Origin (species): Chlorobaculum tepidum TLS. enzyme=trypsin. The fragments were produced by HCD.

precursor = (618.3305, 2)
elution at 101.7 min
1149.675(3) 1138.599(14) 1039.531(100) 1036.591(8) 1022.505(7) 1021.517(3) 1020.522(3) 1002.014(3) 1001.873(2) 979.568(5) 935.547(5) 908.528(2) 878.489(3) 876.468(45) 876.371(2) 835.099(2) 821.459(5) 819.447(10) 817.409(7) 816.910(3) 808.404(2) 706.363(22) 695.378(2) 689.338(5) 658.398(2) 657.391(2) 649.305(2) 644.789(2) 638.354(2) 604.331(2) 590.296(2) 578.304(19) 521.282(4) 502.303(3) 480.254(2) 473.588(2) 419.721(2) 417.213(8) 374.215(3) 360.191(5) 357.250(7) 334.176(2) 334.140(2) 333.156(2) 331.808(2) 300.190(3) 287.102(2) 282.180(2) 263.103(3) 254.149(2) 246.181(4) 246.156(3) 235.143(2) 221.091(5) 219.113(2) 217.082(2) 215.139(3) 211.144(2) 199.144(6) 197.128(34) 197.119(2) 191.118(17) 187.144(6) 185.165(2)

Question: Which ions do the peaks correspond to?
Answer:
246.156,y2
374.215,y3
521.282,y4
578.304,y5
706.363,y6
819.447,y7
876.468,y8
1039.531,y9
1138.599,y10
197.128,b2
360.191,b3
417.213,b4
689.338,y6-NH3
1022.505,y9-NH3
221.091,int. YG
333.156,int. QGF
334.176,int. YGL

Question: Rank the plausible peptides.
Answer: PVYGLQGFQAR [confident]

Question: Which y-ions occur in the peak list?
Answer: y2, y3, y4, y5, y6, y7, y8, y9 and y10.